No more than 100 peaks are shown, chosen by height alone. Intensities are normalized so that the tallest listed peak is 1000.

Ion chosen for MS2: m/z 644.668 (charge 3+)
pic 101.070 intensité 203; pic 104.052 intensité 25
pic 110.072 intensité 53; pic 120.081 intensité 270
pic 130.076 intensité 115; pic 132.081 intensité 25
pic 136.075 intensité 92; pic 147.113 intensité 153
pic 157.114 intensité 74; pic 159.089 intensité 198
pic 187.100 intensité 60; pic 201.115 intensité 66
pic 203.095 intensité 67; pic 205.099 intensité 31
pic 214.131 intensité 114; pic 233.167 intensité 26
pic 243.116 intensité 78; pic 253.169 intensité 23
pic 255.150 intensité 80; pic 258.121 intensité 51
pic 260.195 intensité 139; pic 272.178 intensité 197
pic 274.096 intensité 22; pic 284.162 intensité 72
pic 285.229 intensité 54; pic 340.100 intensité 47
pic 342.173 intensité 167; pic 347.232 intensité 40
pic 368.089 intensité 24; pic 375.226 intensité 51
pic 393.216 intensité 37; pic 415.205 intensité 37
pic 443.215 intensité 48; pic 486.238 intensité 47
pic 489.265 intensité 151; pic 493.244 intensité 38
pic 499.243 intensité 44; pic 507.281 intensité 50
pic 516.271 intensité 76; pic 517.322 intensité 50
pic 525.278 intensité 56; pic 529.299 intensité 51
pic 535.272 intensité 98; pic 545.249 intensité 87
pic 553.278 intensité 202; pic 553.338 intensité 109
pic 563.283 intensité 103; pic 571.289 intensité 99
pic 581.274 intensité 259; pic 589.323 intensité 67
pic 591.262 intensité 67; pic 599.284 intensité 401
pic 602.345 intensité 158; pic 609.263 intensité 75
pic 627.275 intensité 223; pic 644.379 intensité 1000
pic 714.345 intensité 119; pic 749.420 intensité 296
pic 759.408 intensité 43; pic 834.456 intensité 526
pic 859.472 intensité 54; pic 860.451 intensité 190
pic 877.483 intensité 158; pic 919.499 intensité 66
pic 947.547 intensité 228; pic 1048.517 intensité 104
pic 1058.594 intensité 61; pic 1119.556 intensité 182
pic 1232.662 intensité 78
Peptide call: SPVMADLNGGLQFLNDLK
Chance of being right: 0.99
PTMs: none
Formula: C85H138N22O27S
Calculated mass: 1930.9822 Da
Intensity explained: 26%
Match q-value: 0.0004
Stretches of unproven order: S1-V3, D6-L7, N8-L11
Peak annotations: 101.07 imm. Q | 104.05 imm. M | 120.08 imm. F | 147.11 y1 | 260.20 y2 | 284.16 b3 | 375.23 y3 | 415.21 b4 | 486.24 b5 | 489.27 y4 | 602.35 y5 | 714.35 b7 | 749.42 y6 | 759.41 y14²⁺ | 859.47 y7-H2O | 860.45 y7-NH3 | 877.48 y7

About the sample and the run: The digesting enzyme was trypsin.